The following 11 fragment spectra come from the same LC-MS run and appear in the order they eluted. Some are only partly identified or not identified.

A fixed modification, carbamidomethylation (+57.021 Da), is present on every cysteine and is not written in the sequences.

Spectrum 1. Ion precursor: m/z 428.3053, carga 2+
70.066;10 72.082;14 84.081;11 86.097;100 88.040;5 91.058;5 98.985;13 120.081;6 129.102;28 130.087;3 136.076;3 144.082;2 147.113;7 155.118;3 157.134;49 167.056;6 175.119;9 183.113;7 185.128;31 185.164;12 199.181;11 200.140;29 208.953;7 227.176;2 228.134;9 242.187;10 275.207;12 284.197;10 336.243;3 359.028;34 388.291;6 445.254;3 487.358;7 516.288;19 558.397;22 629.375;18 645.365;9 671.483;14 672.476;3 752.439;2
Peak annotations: 147.113 y1 +K, 275.207 y2 +K, 388.291 y3 +I, 487.358 y4 +V, 558.397 y5 +A, 671.483 y6 +I, 336.243 y6(2+), 185.128 b2 +AL, 129.102 y1-H2O, 130.087 y1-NH3, 157.134 a2, 199.181 LI-CO internal, 227.176 LI internal, 242.187 IK internal, 284.197 IAV internal, 72.082 imm V, 84.081 imm K-NH3, 86.097 imm L/I
Ranked matches:
1. ALIAVIKK (very high)
Modified residues: none
Monoisotopic mass: 854.5953 Da
Precursor error: +0.8 ppm
Stretches of unproven order: A1-L2

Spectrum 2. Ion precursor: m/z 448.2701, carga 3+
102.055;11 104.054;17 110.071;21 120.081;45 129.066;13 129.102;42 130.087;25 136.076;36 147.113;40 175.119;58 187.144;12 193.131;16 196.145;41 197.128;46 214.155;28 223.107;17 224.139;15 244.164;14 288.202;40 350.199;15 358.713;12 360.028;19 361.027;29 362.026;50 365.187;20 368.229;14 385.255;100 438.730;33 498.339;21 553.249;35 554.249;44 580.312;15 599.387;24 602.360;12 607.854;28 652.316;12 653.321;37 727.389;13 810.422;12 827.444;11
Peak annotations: 175.119 y1 +R, 288.202 y2 +I, 385.255 y3 +P, 193.131 y3(2+), 498.339 y4 +L, 599.387 y5 +T, 607.854 y11(2+), 368.229 y3-NH3, 727.389 b7-NH3, 827.444 b8-H2O, 120.081 imm F
Ranked matches:
1. KGRPTGFTLPIR (very high)
Modified residues: none
Monoisotopic mass: 1341.7881 Da
Precursor error: +0.3 ppm
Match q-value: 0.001
From protein: C-1-tetrahydrofolate synthase, cytoplasmic (DPMN_089028, A0A9D4KVM2)
Position in protein: 799-810
Stretches of unproven order: G2-F7

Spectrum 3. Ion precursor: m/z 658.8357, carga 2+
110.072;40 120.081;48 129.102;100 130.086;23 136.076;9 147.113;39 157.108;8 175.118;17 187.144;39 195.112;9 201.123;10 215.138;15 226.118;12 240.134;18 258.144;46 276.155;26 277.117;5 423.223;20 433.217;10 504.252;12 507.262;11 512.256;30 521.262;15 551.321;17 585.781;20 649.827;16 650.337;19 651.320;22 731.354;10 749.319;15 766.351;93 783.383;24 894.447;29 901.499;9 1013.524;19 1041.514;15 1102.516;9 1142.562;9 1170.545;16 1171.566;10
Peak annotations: 147.113 y1 +K, 276.155 y2 +E, 423.223 y3 +F, 551.321 y4 +K, 433.217 b3 +RFE, 504.252 b4 +A, 651.320 b5 +F, 766.351 b6 +D, 894.447 b7 +K, 1041.514 b8 +F, 521.262 b8(2+), 1170.545 b9 +E, 585.781 b9(2+), 129.102 y1-H2O, 130.086 y1-NH3, 258.144 y2-H2O, 1142.562 y9-H2O, 749.319 b6-NH3, 512.256 b8-H2O(2+), 1013.524 a8, 649.827 parent-H2O(2+), 277.117 FE internal, 120.081 imm F
Ranked matches:
1. RFEAFDKFEK (very high)
Modified residues: none
Monoisotopic mass: 1315.6561 Da
Precursor error: +0.6 ppm
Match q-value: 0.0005
From protein: Uncharacterized protein (DPMN_031324, A0A9D4RH80)
Position in protein: 1162-1171
Stretches of unproven order: R1-E3

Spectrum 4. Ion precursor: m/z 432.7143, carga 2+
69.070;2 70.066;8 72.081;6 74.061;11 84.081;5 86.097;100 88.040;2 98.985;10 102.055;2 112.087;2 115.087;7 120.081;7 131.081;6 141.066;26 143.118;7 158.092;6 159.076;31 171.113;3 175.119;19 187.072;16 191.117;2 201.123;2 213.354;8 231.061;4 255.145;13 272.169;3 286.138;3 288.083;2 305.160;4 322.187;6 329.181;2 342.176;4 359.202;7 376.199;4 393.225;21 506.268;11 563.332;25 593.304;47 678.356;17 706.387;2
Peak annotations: 175.119 y1 +R, 322.187 y2 +F, 393.225 y3 +A, 563.332 y5 +GL, 678.356 y6 +D, 187.072 b2 +AD, 158.092 y1-NH3, 305.160 y2-NH3, 376.199 y3-NH3, 159.076 a2, 143.118 GL-CO internal, 171.113 GL internal, 231.061 DD internal, 286.138 DGL internal, 288.083 DDG internal, 86.097 imm L/I, 88.040 imm D, 112.087 imm R-NH3, 120.081 imm F
Ranked matches:
1. ADDGLAFR (very high)
Modified residues: none
Monoisotopic mass: 863.4137 Da
Precursor error: +0.4 ppm
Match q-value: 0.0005
From protein: Thioredoxin peroxidase (DPMN_083120, A0A9D4BHY5)
Position in protein: 120-127
Stretches of unproven order: A1-D2, G4-L5
Another precursor seems to contribute: TGISFSPR (2+, m/z 432.73): 272.169 y2, 359.202 y3, 506.268 y4, 593.304 y5, 706.387 y6

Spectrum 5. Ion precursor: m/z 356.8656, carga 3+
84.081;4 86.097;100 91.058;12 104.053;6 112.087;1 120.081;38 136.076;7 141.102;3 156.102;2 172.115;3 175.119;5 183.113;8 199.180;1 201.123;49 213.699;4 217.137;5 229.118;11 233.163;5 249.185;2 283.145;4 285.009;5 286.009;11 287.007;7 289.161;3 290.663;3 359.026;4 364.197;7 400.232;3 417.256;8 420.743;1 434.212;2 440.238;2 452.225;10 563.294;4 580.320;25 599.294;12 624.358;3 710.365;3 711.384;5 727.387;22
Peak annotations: 417.256 y3 +NRK, 580.320 y4 +Y, 290.663 y4(2+), 727.387 y5 +F, 364.197 y5(2+), 420.743 y6(2+) +L, 229.118 b2 +ID, 400.232 y3-NH3, 563.294 y4-NH3, 710.365 y5-NH3, 201.123 a2, 434.212 YNR internal, 84.081 imm K-NH3, 86.097 imm L/I, 112.087 imm R-NH3, 120.081 imm F, 136.076 imm Y
Ranked matches:
1. IDLFYNRK (moderate)

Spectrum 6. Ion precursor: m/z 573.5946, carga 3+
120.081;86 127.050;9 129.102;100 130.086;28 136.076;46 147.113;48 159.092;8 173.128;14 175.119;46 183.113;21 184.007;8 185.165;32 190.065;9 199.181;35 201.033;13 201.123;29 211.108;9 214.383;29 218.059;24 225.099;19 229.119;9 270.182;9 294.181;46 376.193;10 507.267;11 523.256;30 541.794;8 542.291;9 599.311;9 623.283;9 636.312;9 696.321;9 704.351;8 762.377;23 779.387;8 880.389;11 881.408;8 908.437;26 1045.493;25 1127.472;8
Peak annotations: 147.113 y1 +K, 294.181 y2 +F, 779.387 y6, 908.437 y7 +E, 1045.493 y8 +H, 523.256 y8(2+), 218.059 b2 +GC, 129.102 y1-H2O, 130.086 y1-NH3, 190.065 a2, 120.081 imm F
Ranked matches:
1. GCEVDLHEENLEFK (high)
Modified residues: only the fixed ones
Monoisotopic mass: 1717.7618 Da
Precursor error: +0.1 ppm
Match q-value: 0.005
Stretches of unproven order: G1-C2, E3-L6, E9-E12

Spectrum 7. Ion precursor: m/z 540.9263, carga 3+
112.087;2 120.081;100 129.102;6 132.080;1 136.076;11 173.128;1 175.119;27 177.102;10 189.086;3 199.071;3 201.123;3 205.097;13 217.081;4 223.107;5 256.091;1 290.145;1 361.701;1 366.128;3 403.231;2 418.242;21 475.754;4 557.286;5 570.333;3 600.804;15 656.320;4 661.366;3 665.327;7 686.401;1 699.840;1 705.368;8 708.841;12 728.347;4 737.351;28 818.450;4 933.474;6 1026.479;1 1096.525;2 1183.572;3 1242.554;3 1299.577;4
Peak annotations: 175.119 y1 +R, 290.145 y2 +D, 403.231 y3 +L, 361.701 y5(2+) +YR, 418.242 y6(2+) +I, 475.754 y7(2+) +D, 557.286 y8(2+) +Y, 600.804 y9(2+) +S, 665.327 y10(2+) +E, 708.841 y11(2+) +S, 737.351 y12(2+) +G, 205.097 b2 +FG, 705.368 y5-NH3, 818.450 y6-NH3, 933.474 y7-NH3, 1183.572 y9-NH3, 656.320 y10-H2O(2+), 699.840 y11-H2O(2+), 728.347 y12-H2O(2+), 177.102 a2, 189.086 SE-CO internal, 199.071 SE-H2O internal, 217.081 SE internal, 366.128 SYD internal, 112.087 imm R-NH3, 120.081 imm F, 136.076 imm Y
Ranked matches:
1. FGSESYDIYRLDR (very high)
Modified residues: none
Monoisotopic mass: 1619.7580 Da
Precursor error: -0.6 ppm
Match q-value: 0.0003
From protein: Uncharacterized protein (DPMN_149689, A0A9D4FD58)
Position in protein: 420-432
Stretches of unproven order: Y9-R10

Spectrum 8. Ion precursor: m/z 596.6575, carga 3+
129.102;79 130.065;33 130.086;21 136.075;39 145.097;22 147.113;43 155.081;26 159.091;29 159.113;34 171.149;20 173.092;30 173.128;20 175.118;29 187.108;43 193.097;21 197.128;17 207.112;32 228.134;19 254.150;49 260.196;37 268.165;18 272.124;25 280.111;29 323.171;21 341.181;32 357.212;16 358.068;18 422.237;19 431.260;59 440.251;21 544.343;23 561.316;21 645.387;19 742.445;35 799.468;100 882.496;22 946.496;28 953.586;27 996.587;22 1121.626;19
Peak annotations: 147.113 y1 +K, 260.196 y2 +L, 431.260 y4 +GN, 544.343 y5 +L, 645.387 y6 +T, 742.445 y7 +P, 799.468 y8 +G, 946.496 y9 +M(+15.99), 173.092 b2 +AT, 129.102 y1-H2O, 130.086 y1-NH3, 357.212 y3-NH3, 882.496 y9-CH4SO, 155.081 b2-H2O, 254.150 b3-H2O, 341.181 b4-H2O, 440.251 b5-H2O, 145.097 a2, 159.113 VS-CO internal, 187.108 VS internal, 228.134 NL internal, 272.124 VGD internal
Ranked matches:
1. ATVSVVGDIM(+15.99)GPTLGNLK (very high)
Modified residues: oxidation on M10
Monoisotopic mass: 1786.9499 Da
Precursor error: +0.4 ppm
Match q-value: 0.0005
From protein: Uncharacterized protein (DPMN_108189, A0A9D4QKP6)
Position in protein: 315-332
Stretches of unproven order: A1-T2, V3-I9, G15-N16

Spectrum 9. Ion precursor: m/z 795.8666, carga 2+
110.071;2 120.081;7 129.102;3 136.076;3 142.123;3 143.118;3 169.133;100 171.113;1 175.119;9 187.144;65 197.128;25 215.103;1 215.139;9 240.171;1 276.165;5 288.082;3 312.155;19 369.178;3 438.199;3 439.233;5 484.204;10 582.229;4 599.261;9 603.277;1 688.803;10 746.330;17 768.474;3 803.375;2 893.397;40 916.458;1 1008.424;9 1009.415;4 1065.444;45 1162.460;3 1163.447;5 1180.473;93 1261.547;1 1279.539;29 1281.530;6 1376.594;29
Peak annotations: 175.119 y1 +R, 276.165 y2 +T, 439.233 y3 +Y, 599.261 y4 +C, 746.330 y5 +F, 893.397 y6 +F, 1008.424 y7 +D, 1065.444 y8 +G, 1180.473 y9 +D, 1279.539 y10 +V, 1376.594 y11 +P, 688.803 y11(2+), 215.139 b2 +TI, 582.229 y4-NH3, 438.199 y6-H2O(2+), 1162.460 y9-H2O, 1163.447 y9-NH3, 197.128 b2-H2O, 187.144 a2, 215.103 VD internal, 288.082 DGD internal, 312.155 PVD internal, 369.178 PVDG internal, 484.204 PVDGD internal, 120.081 imm F, 136.076 imm Y
Ranked matches:
1. TIPVDGDFFCYTR (very high)
Modified residues: only the fixed ones
Monoisotopic mass: 1589.7184 Da
Precursor error: +0.1 ppm
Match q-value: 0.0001
From protein: Omega-crystallin (DPMN_143512, A0A9D4GGH5)
Position in protein: 139-151
Stretches of unproven order: T1-I2

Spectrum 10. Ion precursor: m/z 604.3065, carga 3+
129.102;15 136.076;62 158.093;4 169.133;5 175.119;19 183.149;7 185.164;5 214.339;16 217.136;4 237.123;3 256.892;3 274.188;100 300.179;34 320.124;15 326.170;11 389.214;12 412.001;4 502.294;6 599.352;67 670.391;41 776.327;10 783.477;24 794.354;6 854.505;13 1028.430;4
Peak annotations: 175.119 y1 +R, 274.188 y2 +V, 389.214 y3 +D, 502.294 y4 +I, 599.352 y5 +P, 300.179 y5(2+), 670.391 y6 +A, 783.477 y7 +I, 854.505 y8 +A, 320.124 b3 +FGD, 1028.430 b9, 158.093 y1-NH3, 776.327 b7-H2O, 326.170 PID internal, 136.076 imm Y
Ranked matches:
1. FGDMLETYAIAPIDVR (very high)
Modified residues: none
Monoisotopic mass: 1809.8971 Da
Precursor error: +0.3 ppm
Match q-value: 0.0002
From protein: NTR domain-containing protein (DPMN_172131, A0A9D4E2J1)
Position in protein: 214-229
Stretches of unproven order: F1-D3, M4-Y8

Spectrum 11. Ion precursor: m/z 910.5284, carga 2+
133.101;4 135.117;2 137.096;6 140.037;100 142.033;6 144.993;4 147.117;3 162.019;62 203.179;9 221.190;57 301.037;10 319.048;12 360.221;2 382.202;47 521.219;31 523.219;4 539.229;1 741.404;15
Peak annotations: no assignments
Ranked matches: unassigned

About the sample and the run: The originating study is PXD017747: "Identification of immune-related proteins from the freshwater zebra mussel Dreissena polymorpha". Taxon: Dreissena polymorpha. Digested with trypsin. Instrument = Q Exactive HF.